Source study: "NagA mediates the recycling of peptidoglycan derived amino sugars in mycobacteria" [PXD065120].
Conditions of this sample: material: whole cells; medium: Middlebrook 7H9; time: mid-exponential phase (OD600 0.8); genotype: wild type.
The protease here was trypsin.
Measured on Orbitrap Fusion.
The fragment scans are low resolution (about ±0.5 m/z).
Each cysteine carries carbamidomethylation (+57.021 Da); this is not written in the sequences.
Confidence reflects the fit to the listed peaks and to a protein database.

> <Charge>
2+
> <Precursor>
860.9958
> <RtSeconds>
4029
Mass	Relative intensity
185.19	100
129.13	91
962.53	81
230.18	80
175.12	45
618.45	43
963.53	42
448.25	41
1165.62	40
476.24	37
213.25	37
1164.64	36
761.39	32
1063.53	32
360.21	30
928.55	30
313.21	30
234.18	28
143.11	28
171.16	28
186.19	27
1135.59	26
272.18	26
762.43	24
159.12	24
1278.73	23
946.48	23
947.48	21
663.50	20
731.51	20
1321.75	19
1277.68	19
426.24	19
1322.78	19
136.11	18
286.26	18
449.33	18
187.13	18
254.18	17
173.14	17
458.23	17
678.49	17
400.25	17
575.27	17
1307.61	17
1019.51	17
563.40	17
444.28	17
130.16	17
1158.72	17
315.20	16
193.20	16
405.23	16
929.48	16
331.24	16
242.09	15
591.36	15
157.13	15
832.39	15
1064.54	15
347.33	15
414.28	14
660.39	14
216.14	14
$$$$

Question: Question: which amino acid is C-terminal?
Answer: K, lysine.

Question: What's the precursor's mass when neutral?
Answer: In daltons, 1719.977, from (m/z − 1.00728) × 2.

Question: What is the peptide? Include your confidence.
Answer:
  AVTKYDVNVIGITLSK: 99%

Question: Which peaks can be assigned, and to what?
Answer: 129.13 -> y1-H2O, 136.11 -> imm(Y), 143.11 -> a2, 171.16 -> b2, 216.14 -> y2-H2O, 234.18 -> y2, 254.18 -> b3-H2O, 272.18 -> b3, 347.33 -> y3, 400.25 -> b4, 448.25 -> y4, 563.40 -> b5, 618.45 -> y6, 660.39 -> b6-H2O, 678.49 -> b6, 731.51 -> y7, 1158.72 -> y11, 1321.75 -> y12, 1322.78 -> y12 M+1